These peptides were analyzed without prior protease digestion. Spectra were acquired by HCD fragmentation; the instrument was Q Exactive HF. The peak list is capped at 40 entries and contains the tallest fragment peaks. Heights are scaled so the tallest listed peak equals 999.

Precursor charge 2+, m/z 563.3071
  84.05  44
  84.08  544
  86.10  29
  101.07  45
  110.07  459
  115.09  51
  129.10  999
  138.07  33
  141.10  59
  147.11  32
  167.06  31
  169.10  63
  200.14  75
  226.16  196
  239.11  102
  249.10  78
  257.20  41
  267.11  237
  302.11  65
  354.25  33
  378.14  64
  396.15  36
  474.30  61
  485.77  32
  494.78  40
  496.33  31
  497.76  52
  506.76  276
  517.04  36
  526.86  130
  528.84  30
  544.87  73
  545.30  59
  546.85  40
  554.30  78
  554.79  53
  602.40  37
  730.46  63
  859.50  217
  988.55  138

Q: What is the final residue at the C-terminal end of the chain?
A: Leucine or isoleucine, L/I.

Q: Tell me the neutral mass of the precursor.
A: M = (m/z − 1.00728) × 2 = 1124.600 Da.

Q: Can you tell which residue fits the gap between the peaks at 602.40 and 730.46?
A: Observed difference: 128.06. Matching residue: glutamine (Q). Residue mass: 128.06.

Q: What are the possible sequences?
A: HEEQKSVRL, probability 0.99

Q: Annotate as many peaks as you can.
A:
84.05 → immonium E-H2O
84.08 → immonium K-NH3
86.10 → immonium L/I
101.07 → immonium Q
110.07 → immonium H
239.11 → a2
249.10 → b2-H2O
267.11 → b2
378.14 → b3-H2O
396.15 → b3
474.30 → y4
485.77 → y8-H2O++
494.78 → y8++
497.76 → b8++
554.30 → precursor-H2O++
554.79 → precursor-NH3++
602.40 → y5
730.46 → y6
859.50 → y7
988.55 → y8

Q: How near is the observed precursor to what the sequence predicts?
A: Calculated m/z 563.3042 implies an error of +5.2 ppm.

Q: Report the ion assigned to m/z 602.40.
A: The ion y5 gives the peak at m/z 602.40; it corresponds to the last 5 residues (KSVRL), charge 1+.

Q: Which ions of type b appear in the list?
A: b2, b3 and b8.